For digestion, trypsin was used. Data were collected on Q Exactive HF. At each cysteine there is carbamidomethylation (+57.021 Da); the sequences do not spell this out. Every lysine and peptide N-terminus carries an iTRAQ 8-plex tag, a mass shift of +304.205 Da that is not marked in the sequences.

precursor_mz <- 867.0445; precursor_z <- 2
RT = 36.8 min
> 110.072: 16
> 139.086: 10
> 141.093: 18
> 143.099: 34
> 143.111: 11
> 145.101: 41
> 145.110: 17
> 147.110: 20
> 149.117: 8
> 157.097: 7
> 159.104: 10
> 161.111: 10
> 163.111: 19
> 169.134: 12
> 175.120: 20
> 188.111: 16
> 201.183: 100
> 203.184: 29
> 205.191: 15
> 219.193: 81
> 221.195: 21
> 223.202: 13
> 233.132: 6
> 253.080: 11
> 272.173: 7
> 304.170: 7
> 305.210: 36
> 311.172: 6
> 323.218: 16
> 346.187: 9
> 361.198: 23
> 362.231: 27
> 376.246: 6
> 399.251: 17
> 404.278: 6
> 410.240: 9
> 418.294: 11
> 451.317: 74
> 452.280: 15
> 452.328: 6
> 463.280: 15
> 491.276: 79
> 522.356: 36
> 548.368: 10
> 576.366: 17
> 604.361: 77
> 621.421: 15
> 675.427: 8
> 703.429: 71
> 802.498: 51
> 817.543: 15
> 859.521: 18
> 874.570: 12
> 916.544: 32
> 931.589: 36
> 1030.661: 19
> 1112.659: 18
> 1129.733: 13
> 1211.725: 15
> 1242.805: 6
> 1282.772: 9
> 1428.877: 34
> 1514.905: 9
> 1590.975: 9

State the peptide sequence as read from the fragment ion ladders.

Precursor: m/z 867.0445; charge: 2+; neutral mass: 1732.074 Da.

y series from the C-terminal end, starting value H2O + H+ (19.018):
y1 451.317: +432.299 = K(+304.21)
y2 522.356: +71.039 = A
y3 621.421: +99.065 = V
y5 817.543: +196.122 = a gap that may be P + V (this step gives no order)
y6 874.570: +57.027 = G
y7 931.589: +57.019 = G
y8 1030.661: +99.072 = V
y9 1129.733: +99.072 = V
y10 1242.805: +113.072 = L/I
Intact peptide (MH+) less the final y ion: 490.28 = a gap that may be W, or A + D, or E + G, after taking off the terminal +304.21 (this step gives no order)

The b series is read from the N-terminus and starts from a proton (1.007):
b1 362.231: +361.224 = G with the terminal +304.21
b2 491.276: +129.045 = E
b3 604.361: +113.085 = L/I
b4 703.429: +99.068 = V
b5 802.498: +99.069 = V
b6 859.521: +57.023 = G
b7 916.544: +57.023 = G
b9 1112.659: +196.115 = a gap that may be P + V (this step gives no order)
b10 1211.725: +99.066 = V
b11 1282.772: +71.047 = A
Going from the last b ion to the whole peptide (MH+ minus water): 432.30 = K(+304.21)

These singly charged ions give only part of the sequence: GELVVGG[196.115]VAK. Each L may be isoleucine.

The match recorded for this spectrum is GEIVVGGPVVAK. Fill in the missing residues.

PV weighs 196.121, for the gap of 196.115.
Total: 1732.071 Da calculated, 1732.074 Da from the precursor.

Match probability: 0.99
Matched peaks:
  157.097 internal VG
  311.172 internal VGGP
  362.231 b1
  451.317 y1
  463.280 a2
  491.276 b2
  522.356 y2
  576.366 a3
  604.361 b3
  621.421 y3
  703.429 b4
  802.498 b5
  817.543 y5
  859.521 b6
  874.570 y6
  916.544 b7
  931.589 y7
  1030.661 y8
  1112.659 b9
  1129.733 y9
  1211.725 b10
  1242.805 y10
  1282.772 b11